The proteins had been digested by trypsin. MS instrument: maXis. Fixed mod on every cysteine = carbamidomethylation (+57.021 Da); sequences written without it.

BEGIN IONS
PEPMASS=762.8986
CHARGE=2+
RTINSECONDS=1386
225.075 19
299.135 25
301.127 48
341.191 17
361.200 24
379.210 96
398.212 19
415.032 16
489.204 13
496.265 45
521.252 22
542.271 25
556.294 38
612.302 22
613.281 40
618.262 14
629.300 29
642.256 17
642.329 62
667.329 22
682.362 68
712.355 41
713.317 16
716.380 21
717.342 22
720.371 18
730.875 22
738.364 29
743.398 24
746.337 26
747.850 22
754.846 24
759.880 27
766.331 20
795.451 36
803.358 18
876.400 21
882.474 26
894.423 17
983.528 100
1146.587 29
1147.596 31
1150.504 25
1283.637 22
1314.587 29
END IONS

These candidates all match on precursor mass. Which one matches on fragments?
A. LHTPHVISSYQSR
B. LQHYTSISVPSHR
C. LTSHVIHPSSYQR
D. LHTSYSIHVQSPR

Final answer: B, LQHYTSISVPSHR. Matched b and y fragment ions: 0 for A, 10 for B, 0 for C and 0 for D.

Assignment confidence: confident, 99%
Peaks accounted for: 301.13: internal-HY, 361.20: b3-H2O, 379.21: b3, 496.27: y4, 542.27: b4, 642.33: y11²⁺, 667.33: b12-NH3²⁺, 682.36: y6, 713.32: b6-NH3, 795.45: y7, 882.47: y8, 983.53: y9, 1146.59: y10, 1147.60: y10 iso1, 1283.64: y11